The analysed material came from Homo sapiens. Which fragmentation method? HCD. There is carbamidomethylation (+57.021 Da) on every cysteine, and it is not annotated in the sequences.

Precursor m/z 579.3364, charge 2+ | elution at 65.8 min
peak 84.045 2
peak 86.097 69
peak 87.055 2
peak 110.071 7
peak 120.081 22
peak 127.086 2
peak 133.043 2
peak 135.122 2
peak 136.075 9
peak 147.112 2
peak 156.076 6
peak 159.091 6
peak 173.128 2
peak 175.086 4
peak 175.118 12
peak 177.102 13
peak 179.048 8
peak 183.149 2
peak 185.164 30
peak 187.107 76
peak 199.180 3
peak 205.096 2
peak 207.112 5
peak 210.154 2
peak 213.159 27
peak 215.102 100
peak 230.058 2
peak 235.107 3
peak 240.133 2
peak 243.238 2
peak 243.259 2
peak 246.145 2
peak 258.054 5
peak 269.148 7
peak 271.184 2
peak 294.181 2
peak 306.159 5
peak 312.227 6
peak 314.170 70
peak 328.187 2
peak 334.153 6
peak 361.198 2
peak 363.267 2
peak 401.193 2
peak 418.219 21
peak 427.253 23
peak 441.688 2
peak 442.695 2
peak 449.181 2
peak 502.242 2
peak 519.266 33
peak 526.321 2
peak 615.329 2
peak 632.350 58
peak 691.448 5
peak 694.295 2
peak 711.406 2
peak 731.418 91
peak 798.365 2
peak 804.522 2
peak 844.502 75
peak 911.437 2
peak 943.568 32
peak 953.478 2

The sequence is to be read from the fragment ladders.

For precursor m/z 579.3364 and charge 2+: neutral mass 1156.658 Da.

y ladder from the C-terminus, baseline water + proton = 19.018:
y1 175.118: +156.100 = R
y2 361.198: +186.080 = W
y3 418.219: +57.021 = G
y4 519.266: +101.047 = T
y5 632.350: +113.084 = L/I
y6 731.418: +99.068 = V
y7 844.502: +113.084 = L/I
y8 943.568: +99.066 = V
Going from the last y ion to the whole peptide (MH+): 214.10 = possibly D + V

b ladder, read from the N-terminal end, beginning with a proton (1.007):
b2 215.102: +214.095 = possibly D + V
b3 314.170: +99.068 = V
b4 427.253: +113.083 = L/I
b5 526.321: +99.068 = V

These steps get as far as {214.095}VLVLTGWR, leaving the gaps open. L stands for leucine or isoleucine, which have the same mass.

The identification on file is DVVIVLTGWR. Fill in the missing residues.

214.095 Da is DV, whose residues add up to 214.095.
Its calculated mass is 1156.660 Da, and the precursor gives 1156.658.

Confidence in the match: 99%
Peak labels: b2 at 215.102 | y6 at 731.418 | a2 at 187.107 | y7 at 844.502 | b3 at 314.170 | imm L/I at 86.097 | y5 at 632.350 | y4 at 519.266 | y8 at 943.568 | int(VI-CO) at 185.164 | int(VI) at 213.159 | b4 at 427.253 | y3 at 418.219 | y1 at 175.118 | int(VVI) at 312.227 | imm W at 159.091 | y3-NH3 at 401.193 | y4-NH3 at 502.242 | y2 at 361.198 | y5-NH3 at 615.329 | b5 at 526.321